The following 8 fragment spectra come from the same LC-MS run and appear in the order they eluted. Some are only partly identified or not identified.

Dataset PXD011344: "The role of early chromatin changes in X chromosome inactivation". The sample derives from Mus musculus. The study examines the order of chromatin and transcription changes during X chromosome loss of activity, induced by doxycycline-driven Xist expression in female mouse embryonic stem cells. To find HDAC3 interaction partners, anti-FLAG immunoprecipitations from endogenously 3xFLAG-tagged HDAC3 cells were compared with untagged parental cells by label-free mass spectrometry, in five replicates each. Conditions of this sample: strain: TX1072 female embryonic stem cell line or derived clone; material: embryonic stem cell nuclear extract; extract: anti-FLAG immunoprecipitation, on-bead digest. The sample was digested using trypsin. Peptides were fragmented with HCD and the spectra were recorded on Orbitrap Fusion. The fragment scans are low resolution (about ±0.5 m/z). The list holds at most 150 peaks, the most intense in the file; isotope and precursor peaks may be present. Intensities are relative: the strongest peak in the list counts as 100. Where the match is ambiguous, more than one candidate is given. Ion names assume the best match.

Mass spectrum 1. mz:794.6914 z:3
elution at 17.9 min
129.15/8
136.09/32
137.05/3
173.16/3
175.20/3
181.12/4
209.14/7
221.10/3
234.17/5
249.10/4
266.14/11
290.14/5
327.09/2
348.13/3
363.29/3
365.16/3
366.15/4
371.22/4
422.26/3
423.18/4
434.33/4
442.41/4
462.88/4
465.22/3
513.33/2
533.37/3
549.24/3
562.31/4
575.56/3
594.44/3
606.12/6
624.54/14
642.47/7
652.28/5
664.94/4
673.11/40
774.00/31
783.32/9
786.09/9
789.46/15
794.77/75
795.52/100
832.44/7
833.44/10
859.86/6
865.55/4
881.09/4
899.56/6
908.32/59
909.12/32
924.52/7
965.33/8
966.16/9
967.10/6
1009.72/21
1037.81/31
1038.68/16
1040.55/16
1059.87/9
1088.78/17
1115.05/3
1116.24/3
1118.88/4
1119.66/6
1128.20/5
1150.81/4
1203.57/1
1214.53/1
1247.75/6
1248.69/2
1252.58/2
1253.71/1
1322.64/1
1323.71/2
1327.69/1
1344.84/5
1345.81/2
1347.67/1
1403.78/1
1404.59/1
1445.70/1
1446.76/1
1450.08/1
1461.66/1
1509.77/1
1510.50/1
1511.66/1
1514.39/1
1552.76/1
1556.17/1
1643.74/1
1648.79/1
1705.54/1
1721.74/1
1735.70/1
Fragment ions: 908.32 [y15^2]; 136.09 [Y immonium]; 1037.81 [y18^2]; 1009.72 [y17^2]; 966.16 [y16^2]; 129.15 [y1-H2O]; 606.12 [y15^3]; 1119.66 [y19^2]; 859.86 [y14^2]; 899.56 [y15-H2O^2]; 290.14 [b3-H2O]; 234.17 [y2]; 371.22 [y3]; 865.55 [y8-H2O]; 365.16 [b4]; 549.24 [b6-H2O]; 513.33 [y5]
Putative peptide: GSYGSDPEEEEYRQ[+0.9840]QLAAHSK
Assignment confidence: 35%
Also possible: GSYGSDPEEEEYRQQLAAHSK with an M+1 precursor [25%]; GSYGSDPEEEEYRQQ[+0.9840]LAAHSK [25%]
Taxon: Mus musculus | Measured neutral mass: 2381.052 Da

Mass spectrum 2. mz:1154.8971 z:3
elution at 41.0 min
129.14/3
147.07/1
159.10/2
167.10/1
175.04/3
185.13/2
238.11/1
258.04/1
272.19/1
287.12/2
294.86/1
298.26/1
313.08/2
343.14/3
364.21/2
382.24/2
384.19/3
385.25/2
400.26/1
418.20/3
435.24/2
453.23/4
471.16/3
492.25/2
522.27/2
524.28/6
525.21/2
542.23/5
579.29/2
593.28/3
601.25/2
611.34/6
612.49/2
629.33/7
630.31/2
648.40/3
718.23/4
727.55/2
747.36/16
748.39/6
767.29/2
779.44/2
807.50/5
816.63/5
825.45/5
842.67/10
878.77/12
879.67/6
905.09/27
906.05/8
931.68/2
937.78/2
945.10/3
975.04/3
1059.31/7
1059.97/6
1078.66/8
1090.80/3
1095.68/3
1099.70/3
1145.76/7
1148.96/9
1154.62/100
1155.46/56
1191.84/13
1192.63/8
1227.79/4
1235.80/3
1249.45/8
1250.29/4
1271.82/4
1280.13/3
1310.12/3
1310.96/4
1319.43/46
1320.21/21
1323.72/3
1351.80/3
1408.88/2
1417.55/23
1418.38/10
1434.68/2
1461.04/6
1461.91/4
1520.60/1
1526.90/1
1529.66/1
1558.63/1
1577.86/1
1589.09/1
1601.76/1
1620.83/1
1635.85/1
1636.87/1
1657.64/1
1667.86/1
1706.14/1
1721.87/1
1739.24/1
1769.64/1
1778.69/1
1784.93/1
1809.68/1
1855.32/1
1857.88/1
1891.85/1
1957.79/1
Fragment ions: 1319.43 [y28^2]; 1417.55 [y30^2]; 747.36 [y8]; 1191.84 [y25^2]; 878.77 [b20-NH3^2]; 842.67 [b19-H2O^2]; 1148.96 [prec-H2O^3]; 1078.66 [y35^3]; 1249.45 [y13-NH3]; 1059.31 [y34^3]; 629.33 [b8]; 1461.04 [y31^2]; 611.34 [b8-H2O]; 748.39 [y8 iso1]; 524.28 [b7-H2O]; 825.45 [b10]; 807.50 [b10-H2O]; 542.23 [b7]; 718.23 [y15^2]; 453.23 [b6-H2O]; 418.20 [y4-NH3]; 1099.70 [y23^2]; 129.14 [y1-H2O]; 384.19 [b5]; 471.16 [b6]; 1310.12 [y28-H2O^2]; 1323.72 [a16]; 1351.80 [b16]; 435.24 [y4]; 1434.68 [y15]; 525.21 [b7-H2O iso1]; 579.29 [y6]; 612.49 [b8-H2O iso1]; 159.10 [b2]; 492.25 [y5]; 630.31 [b8 iso1]; 287.12 [b4]; 601.25 [a8]; 147.07 [y1]; 1857.88 [y20]
Putative peptide: ASAGPSASPVPSAPSSPRPAAALPASESTDPASGSSNK with an M+1 precursor
Assignment confidence: 85%
Modifications: none | Taxon: Mus musculus | Measured neutral mass: 3461.669 Da (M+1 peak)

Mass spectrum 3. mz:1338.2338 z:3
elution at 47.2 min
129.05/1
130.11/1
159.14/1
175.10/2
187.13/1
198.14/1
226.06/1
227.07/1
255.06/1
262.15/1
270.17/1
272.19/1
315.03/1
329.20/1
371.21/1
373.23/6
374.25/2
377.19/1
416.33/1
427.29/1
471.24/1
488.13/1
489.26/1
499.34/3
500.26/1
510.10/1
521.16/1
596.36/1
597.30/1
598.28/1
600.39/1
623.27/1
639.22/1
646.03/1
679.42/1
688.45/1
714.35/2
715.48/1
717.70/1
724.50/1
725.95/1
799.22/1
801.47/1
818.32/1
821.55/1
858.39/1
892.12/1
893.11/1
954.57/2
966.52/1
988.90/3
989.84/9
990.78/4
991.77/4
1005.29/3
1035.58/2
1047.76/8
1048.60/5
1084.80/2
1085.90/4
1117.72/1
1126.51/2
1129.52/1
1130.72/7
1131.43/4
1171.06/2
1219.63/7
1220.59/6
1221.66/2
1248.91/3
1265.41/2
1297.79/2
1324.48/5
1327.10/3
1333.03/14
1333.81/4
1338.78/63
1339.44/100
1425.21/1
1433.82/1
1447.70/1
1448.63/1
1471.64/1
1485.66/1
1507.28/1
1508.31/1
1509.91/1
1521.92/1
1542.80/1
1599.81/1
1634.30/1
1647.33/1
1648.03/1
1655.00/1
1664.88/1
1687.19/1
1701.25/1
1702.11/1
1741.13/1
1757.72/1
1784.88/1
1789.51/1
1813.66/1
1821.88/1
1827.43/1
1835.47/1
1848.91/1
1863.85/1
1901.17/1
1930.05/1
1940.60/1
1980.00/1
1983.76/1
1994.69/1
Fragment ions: 1005.29 [y29^3]; 499.34 [b5]; 175.10 [y1]; 1117.72 [y11]; 724.50 [b7-NH3]; 1507.28 [y29^2]; 489.26 [y4]; 255.06 [b3-H2O]; 500.26 [b5 iso1]; 198.14 [b2-H2O]; 688.45 [y13^2]
Putative peptide: QSGLLLEEEEDGKEDSGGSSSEEDEEEQEGGLGSENAR with an M+1 precursor
Assignment confidence: 45%
Measured neutral mass: 4011.680 Da (M+1 peak)

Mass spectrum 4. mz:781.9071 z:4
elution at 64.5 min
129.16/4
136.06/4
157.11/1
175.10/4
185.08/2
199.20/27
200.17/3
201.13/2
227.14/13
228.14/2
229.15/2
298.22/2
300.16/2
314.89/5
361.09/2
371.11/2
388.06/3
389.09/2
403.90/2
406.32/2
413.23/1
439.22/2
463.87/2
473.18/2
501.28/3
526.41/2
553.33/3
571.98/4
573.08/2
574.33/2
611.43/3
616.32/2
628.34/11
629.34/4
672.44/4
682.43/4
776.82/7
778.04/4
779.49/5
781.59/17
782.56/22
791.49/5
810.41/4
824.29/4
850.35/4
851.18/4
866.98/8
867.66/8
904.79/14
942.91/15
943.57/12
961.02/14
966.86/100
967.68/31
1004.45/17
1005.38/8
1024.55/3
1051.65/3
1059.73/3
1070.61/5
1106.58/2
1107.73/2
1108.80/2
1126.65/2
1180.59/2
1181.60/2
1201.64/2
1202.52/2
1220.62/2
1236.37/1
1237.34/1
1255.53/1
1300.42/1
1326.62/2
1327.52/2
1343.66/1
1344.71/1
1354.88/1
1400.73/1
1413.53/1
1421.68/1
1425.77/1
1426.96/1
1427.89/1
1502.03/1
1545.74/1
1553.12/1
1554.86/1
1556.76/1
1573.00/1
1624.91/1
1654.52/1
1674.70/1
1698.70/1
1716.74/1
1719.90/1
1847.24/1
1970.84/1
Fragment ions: 966.86 [y23^3]; 199.20 [a2]; 1004.45 [y24^3]; 942.91 [y22^3]; 904.79 [y21^3]; 227.14 [b2]; 866.98 [y20^3]; 776.82 [b13^2]; 672.44 [y10^2]; 850.35 [y13^2]; 175.10 [y1]; 810.41 [y6]; 682.43 [y5]; 136.06 [Y immonium]; 1051.65 [y8]; 553.33 [y4]; 1024.55 [b9-NH3]; 1106.58 [y17^2]
Putative peptide: IIADLEEEQRNLQVEYEQLKEQHLR with an M+1 precursor
Assignment confidence: 95%
Modifications: none | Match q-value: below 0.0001 | Taxon: Mus musculus | Measured neutral mass: 3123.599 Da (M+1 peak)

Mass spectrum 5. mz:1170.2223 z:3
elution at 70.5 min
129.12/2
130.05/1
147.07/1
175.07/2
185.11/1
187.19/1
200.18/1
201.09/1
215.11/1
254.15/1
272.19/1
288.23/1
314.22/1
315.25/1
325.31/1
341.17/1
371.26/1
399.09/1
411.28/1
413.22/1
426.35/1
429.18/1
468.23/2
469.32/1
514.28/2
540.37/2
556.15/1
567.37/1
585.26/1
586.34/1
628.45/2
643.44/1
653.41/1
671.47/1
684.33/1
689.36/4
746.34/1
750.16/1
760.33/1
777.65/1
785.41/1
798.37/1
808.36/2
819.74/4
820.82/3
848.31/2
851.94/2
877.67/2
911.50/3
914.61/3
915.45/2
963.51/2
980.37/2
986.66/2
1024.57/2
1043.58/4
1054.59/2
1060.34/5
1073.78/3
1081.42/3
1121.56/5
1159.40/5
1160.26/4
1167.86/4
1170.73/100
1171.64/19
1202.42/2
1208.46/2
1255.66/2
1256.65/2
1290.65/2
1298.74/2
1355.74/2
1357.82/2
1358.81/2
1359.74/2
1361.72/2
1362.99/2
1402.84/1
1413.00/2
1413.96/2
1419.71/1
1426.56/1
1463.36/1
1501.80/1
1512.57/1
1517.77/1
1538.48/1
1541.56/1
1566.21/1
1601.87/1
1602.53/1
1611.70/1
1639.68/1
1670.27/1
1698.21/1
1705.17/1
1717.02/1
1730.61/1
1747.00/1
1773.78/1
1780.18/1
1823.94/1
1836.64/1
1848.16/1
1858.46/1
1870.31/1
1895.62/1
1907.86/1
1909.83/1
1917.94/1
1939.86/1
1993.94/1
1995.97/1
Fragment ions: 689.36 [y18^3]; 914.61 [b18^2]; 1298.74 [y23^2]; 129.12 [y1-H2O]; 808.36 [b16^2]; 1362.99 [y24^2]; 1413.00 [y25^2]; 684.33 [b7]; 147.07 [y1]; 585.26 [b6]; 187.19 [y2-NH3]; 1426.56 [b14-NH3]; 314.22 [b3-H2O]; 653.41 [y6-H2O]; 777.65 [y13^2]; 785.41 [b8]; 671.47 [y6]; 567.37 [b6-H2O]; 215.11 [b4^2]; 411.28 [b4-H2O]; 429.18 [b4]; 1419.71 [b26^2]; 1512.57 [y27^2]; 1517.77 [b28^2]
Putative peptide: ESDPGVVTQDVNTTTAVLQN[+0.9840]ENEYMTPVRDGK
Assignment confidence: 30%
Also possible: ESDPGVVTQDVNTTTAVLQNEN[+0.9840]EYMTPVRDGK [30%]; ESDPGVVTQDVNTTTAVLQ[+0.9840]NENEYMTPVRDGK [15%]
Positional isomers that this scan does not fully resolve.
Measured neutral mass: 3507.645 Da

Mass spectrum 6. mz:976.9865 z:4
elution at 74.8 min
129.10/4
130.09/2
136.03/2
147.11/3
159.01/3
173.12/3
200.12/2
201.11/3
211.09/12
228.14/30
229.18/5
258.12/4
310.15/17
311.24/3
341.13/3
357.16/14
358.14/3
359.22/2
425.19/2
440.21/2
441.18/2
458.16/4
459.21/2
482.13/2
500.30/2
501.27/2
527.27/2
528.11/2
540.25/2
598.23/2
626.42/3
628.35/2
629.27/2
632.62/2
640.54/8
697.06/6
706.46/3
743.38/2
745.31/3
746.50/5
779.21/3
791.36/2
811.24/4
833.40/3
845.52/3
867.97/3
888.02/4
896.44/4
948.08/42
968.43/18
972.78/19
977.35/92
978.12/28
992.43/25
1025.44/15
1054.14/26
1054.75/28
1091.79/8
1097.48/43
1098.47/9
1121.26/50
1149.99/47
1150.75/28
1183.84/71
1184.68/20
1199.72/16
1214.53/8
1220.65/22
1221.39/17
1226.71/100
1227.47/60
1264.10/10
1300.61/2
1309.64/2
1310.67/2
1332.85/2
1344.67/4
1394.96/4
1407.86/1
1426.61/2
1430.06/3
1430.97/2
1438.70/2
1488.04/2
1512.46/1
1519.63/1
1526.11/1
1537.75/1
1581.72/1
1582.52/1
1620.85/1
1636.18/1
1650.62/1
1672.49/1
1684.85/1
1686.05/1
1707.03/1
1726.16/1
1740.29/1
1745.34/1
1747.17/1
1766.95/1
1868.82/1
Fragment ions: 1226.71 [y32^3]; 1149.99 [y30^3]; 228.14 [b2]; 1054.14 [y27^3]; 1220.65 [y32-H2O^3 or y32-NH3^3]; 310.15 [y2]; 357.16 [b3]; 211.09 [b2-NH3]; 129.10 [y1-H2O]; 458.16 [b4]; 147.11 [y1]; 358.14 [b3 iso1]; 745.31 [b7]; 527.27 [b5-H2O]; 200.12 [a2]; 425.19 [y3]; 540.25 [y4]; 598.23 [b6-H2O]; 136.03 [Y immonium]
Putative peptide: VQETSAESVDATSHQLQELRSELLVVTQERDDYK with an M+1 precursor
Assignment confidence: 75%
Also possible: VQETSAESVDATSHQ[+0.9840]LQELRSELLVVTQERDDYK [5%]
A deamidated peptide is hard to tell from a heavier isotope of the unmodified one.
Measured neutral mass: 3903.917 Da (M+1 peak)

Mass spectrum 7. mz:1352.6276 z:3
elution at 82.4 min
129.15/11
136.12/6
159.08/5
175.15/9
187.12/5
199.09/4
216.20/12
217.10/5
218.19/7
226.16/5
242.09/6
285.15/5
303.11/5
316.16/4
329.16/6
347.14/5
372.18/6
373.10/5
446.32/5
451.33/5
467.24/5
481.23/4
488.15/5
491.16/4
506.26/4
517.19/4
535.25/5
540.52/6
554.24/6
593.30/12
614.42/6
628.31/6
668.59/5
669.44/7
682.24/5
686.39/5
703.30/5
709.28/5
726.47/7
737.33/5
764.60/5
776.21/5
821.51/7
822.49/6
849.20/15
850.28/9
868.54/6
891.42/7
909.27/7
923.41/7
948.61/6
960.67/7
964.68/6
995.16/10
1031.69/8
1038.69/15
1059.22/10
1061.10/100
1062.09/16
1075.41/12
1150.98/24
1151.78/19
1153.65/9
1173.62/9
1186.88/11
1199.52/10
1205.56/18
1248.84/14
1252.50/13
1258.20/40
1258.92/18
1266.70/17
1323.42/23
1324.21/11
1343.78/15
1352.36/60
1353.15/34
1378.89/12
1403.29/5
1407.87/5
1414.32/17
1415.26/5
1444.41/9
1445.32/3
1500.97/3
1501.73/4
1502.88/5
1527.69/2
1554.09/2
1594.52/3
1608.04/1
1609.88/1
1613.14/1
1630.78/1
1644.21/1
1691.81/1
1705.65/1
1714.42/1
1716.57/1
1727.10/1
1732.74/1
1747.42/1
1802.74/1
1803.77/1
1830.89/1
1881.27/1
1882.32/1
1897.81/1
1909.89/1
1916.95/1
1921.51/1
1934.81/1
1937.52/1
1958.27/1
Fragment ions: 1323.42 [y23^2]; 1266.70 [y22^2]; 216.20 [b2]; 1378.89 [y24-H2O^2]; 593.30 [y5]; 129.15 [y1-H2O]; 995.16 [y17^2 or y26-H2O^3]; 1059.22 [y18^2]; 1444.41 [y25^2]; 1173.62 [y20^2]; 821.51 [y7]; 218.19 [y2]; 372.18 [b4-H2O]; 868.54 [b8]; 329.16 [y3-H2O]; 136.12 [Y immonium]; 446.32 [y4]; 347.14 [y3]; 535.25 [b5-H2O]; 303.11 [b3]; 682.24 [b6]; 285.15 [b3-H2O]; 199.09 [b2-NH3]; 1500.97 [y26^2]
Putative peptide: SQSSYESVTSIIQNGQ[+0.9840]NDQGDRQPEEQLDLDFVEAK
Assignment confidence: 30%
Also possible: SQSSYESVTSIIQN[+0.9840]GQNDQGDRQPEEQLDLDFVEAK [20%]; SQSSYESVTSIIQNGQN[+0.9840]DQGDRQPEEQLDLDFVEAK [10%]; SQSSYESVTSIIQNGQNDQ[+0.9840]GDRQPEEQLDLDFVEAK [10%]
Positional isomers that this scan does not fully resolve.
Measured neutral mass: 4054.861 Da

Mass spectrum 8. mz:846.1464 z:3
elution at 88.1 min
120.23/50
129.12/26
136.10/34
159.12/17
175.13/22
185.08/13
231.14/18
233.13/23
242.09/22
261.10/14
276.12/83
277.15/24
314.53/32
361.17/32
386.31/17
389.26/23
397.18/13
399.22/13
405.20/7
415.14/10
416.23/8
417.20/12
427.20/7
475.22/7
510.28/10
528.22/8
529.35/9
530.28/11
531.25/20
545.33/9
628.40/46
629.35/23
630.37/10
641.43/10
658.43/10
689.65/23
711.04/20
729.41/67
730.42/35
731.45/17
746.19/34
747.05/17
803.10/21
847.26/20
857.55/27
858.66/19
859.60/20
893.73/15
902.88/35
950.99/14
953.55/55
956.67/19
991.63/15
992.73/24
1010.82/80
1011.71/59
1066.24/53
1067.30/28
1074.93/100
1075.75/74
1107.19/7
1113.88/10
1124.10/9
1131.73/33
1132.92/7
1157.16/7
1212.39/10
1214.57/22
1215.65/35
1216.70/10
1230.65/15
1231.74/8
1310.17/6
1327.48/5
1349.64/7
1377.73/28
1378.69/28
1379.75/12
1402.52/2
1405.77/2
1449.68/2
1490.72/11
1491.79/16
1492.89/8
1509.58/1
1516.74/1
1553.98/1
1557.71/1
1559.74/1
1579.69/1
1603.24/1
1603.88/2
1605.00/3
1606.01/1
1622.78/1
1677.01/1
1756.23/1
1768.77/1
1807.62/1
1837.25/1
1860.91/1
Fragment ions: none
Putative peptide: not identified
Measured neutral mass: 2535.417 Da